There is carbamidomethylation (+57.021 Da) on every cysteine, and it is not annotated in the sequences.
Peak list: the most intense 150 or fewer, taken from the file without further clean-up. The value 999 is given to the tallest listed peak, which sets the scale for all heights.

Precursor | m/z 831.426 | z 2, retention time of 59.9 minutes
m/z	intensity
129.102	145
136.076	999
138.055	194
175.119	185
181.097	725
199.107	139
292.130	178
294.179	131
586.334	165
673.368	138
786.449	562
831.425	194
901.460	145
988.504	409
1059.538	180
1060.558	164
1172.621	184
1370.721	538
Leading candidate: YQPTLASDLGALQER - 99%
Modifications: none | Molecular formula: C72H116N20O25 | Theoretical neutral mass: 1660.8420 Da | Share of listed intensity explained: 85% | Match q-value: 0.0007 | Precursor neutral mass: 1660.837 Da
What each peak is: immonium Y 136.076 | y1 175.119 | PT-H2O internal 181.097 | PT internal 199.107 | b2 292.130 | y6 673.368 | y7 786.449 | precursor 2+ 831.425 | y8 901.460 | y9 988.504 | y10 1059.538 | y11 1172.621 | y13 1370.721

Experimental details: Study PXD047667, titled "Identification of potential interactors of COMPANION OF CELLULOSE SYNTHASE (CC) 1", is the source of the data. Origin (species): Arabidopsis thaliana. Proteins were proteolysed with trypsin. Setup: Q Exactive HF, HCD.